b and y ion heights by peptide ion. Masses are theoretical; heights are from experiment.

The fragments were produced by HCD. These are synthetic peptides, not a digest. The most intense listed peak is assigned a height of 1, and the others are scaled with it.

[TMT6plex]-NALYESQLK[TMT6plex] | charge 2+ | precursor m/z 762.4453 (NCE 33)
344.213;0.690 <b1>
376.276;0.910 <y1>
415.250;1.000 <b2>
489.360;0.480 <y2>
528.334;0.990 <b3>
617.418;0.230 <y3>
691.398;0.610 <b4>
704.450;0.730 <y4>
820.440;0.630 <b5>
833.493;0.550 <y5>
907.472;0.290 <b6>
996.556;0.960 <y6>
1035.531;0.450 <b7>
1109.640;0.500 <y7>
1148.615;0.410 <b8>
1180.677;0.400 <y8>

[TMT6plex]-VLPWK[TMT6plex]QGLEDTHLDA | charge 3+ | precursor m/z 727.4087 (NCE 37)
205.082;0.040 <y2>
318.166;0.020 <y3>
329.239;0.280 <b1>
442.323;0.360 <b2>
455.225;0.070 <y4>
539.375;0.010 <b3>
541.860;0.270 <b5++>
556.273;0.070 <y5>
605.889;0.170 <b6++>
634.400;0.190 <b7++>
690.942;0.170 <b8++>
725.455;0.030 <b4>
755.463;0.150 <b9++>
812.977;1.000 <b10++>
863.501;0.630 <b11++>
869.952;0.030 <y13++>
932.030;0.030 <b12++>

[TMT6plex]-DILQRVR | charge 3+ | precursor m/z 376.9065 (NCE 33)
175.119;0.420 <y1>
215.648;0.140 <y3++>
274.187;0.170 <y2>
279.677;0.050 <y4++>
336.219;0.080 <y5++>
345.197;0.780 <b1>
392.761;0.900 <y6++>
428.266;0.330 <b5++>
430.288;0.290 <y3>
458.281;1.000 <b2>
477.800;0.070 <b6++>
558.347;0.040 <y4>
571.365;0.220 <b3>
671.431;0.030 <y5>
699.424;0.040 <b4>

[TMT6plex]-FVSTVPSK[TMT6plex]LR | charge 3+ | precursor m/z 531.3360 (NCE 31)
175.119;0.404 <y1>
377.239;0.246 <b1>
415.276;0.474 <y5++>
464.811;0.123 <y6++>
476.307;0.193 <b2>
515.335;0.088 <y7++>
558.851;0.298 <y8++>
563.339;0.228 <b3>
608.385;0.597 <y9++>
652.903;0.351 <b8++>
664.387;1.000 <b4>
709.445;0.772 <b9++>
763.455;0.509 <b5>
829.546;0.982 <y5>
928.614;0.070 <y6>
1116.694;0.193 <y8>
1215.762;0.070 <y9>

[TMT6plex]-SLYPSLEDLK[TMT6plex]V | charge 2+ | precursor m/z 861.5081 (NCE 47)
317.202;1.000 <b1>
430.286;0.600 <b2>
475.344;0.130 <y2>
588.428;0.150 <y3>
593.350;0.230 <b3>
703.455;0.040 <y4>
777.434;0.030 <b5>
832.498;0.020 <y5>
945.582;0.010 <y6>
1032.614;0.010 <y7>
1129.667;0.020 <y8>
1134.588;0.020 <b8>

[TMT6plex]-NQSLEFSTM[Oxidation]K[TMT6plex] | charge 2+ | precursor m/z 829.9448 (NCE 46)
344.213;1.000 <b1>
376.276;0.350 <y1>
472.272;0.790 <b2>
559.304;0.930 <b3>
672.388;0.400 <b4>
801.430;0.530 <b5>
948.499;0.110 <b6>
1035.531;0.040 <b7>

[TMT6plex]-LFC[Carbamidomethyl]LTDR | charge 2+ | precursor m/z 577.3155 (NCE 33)
175.119;1.000 <y1>
290.146;0.030 <y2>
343.254;0.230 <b1>
391.194;0.030 <y3>
490.323;0.130 <b2>
504.278;0.020 <y4>
650.353;0.180 <b3>
664.308;0.050 <y5>
763.437;0.110 <b4>
811.377;0.150 <y6>
864.485;0.060 <b5>
979.512;0.250 <b6>

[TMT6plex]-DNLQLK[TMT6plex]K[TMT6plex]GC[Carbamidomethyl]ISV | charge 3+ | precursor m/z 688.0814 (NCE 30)
345.197;1.000 <b1>

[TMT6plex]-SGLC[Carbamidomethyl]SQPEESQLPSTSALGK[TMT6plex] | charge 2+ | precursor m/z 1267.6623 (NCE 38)
317.202;0.140 <b1>
374.224;0.180 <b2>
376.276;0.250 <y1>
433.297;0.620 <y2>
487.308;0.270 <b3>
546.381;0.300 <y3>
617.418;0.180 <y4>
647.338;0.330 <b4>
704.450;0.200 <y5>
734.370;0.280 <b5>
805.498;0.110 <y6>
862.429;0.860 <b6>
892.530;0.090 <y7>
959.482;0.020 <b7>
989.583;1.000 <y8>
1088.524;0.130 <b8>
1102.667;0.160 <y9>
1217.567;0.110 <b9>
1230.725;0.030 <y10>
1304.599;0.070 <b10>
1317.758;0.060 <y11>
1432.658;0.130 <b11>
1446.800;0.020 <y12>
1545.742;0.090 <b12>
1672.896;0.080 <y14>

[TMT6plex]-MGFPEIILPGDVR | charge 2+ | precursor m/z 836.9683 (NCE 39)
175.119;0.130 <y1>
274.187;1.000 <y2>
361.211;0.100 <b1>
418.232;0.160 <b2>
543.289;0.070 <y5>
565.301;0.200 <b3>
656.373;0.020 <y6>
769.457;0.020 <y7>
791.396;0.100 <b5>
882.541;0.030 <y8>
904.480;0.090 <b6>
1017.564;0.060 <b7>
1108.636;0.080 <y10>
1130.648;0.040 <b8>
1312.726;0.030 <y12>
1399.749;0.020 <b11>

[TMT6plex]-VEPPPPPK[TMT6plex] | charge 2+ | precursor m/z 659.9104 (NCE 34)
329.239;0.330 <b1>
334.221;0.150 <y4++>
376.276;0.070 <y1>
382.747;0.230 <y5++>
431.273;0.310 <y6++>
458.281;1.000 <b2>
473.328;0.120 <y2>
555.334;0.160 <b3>
570.381;0.230 <y3>
652.387;0.030 <b4>
667.434;0.510 <y4>
764.487;0.180 <y5>
861.540;0.220 <y6>
990.582;0.020 <y7>

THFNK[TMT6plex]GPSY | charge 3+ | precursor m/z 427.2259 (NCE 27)
182.081;0.540 <y1>
239.114;0.400 <b2>
250.616;0.030 <b4++>
269.113;0.110 <y2>
366.166;0.080 <y3>
386.182;0.130 <b3>
390.726;0.020 <y5++>
429.245;0.260 <b5++>
457.756;1.000 <b6++>
500.225;0.060 <b4>
506.282;0.100 <b7++>
549.798;0.360 <b8++>

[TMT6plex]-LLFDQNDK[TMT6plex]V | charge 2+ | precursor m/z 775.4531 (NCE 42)
343.254;1.000 <b1>
456.338;0.590 <b2>
475.344;0.750 <y2>
590.371;0.110 <y3>
603.407;0.160 <b3>
704.414;0.140 <y4>
718.434;0.540 <b4>
832.473;0.170 <y5>
846.492;0.080 <b5>
947.500;0.070 <y6>
960.535;0.040 <b6>
1075.562;0.180 <b7>
1094.568;0.110 <y7>
1207.652;0.080 <y8>